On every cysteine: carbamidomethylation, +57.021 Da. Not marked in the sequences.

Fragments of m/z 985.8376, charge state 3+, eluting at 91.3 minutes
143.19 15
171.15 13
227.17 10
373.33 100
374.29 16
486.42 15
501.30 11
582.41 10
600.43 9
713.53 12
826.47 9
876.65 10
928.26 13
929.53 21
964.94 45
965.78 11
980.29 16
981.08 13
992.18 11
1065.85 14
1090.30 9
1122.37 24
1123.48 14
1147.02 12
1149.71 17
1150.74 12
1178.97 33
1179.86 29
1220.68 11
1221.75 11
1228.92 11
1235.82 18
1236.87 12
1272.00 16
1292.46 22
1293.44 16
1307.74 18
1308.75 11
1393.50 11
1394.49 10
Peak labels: {"a2+": 143.19, "b2+": 171.15, "y3+": 373.33, "y3+ isotope": 374.29, "y4+": 486.42, "b5+": 501.30, "b6-H2O+ or y5-NH3+": 582.41, "b6+": 600.43, "y6+": 713.53, "b8+": 826.47, "y7+": 876.65, "y17++": 928.26, "y25+++": 929.53, "prec-H2O+++": 980.29, "y18++": 992.18, "y19++": 1065.85, "y20++ or b21++": 1122.37, "y10+": 1149.71, "y10+ isotope": 1150.74, "y21++ or b22++": 1178.97, "y11+": 1220.68, "y11+ isotope": 1221.75, "b23++": 1235.82, "y23++": 1272.00, "b24++": 1292.46, "y12+": 1307.74, "y12+ isotope": 1308.75, "y25++": 1393.50}
Best candidate: AVDQSVLLM(+15.99)KPDAELSASSVYNLLPEK, carrying a sodium ion in place of a proton (+21.982 Da) at an undetermined site
Posterior probability: 90%

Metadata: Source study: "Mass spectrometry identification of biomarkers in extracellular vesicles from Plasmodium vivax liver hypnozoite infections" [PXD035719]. The sample: material: plasma extracellular vesicles. Digestion of the proteins employed trypsin. Acquired on Orbitrap Fusion Lumos with HCD. Fragments were measured at unit resolution, so match them within 0.5 m/z.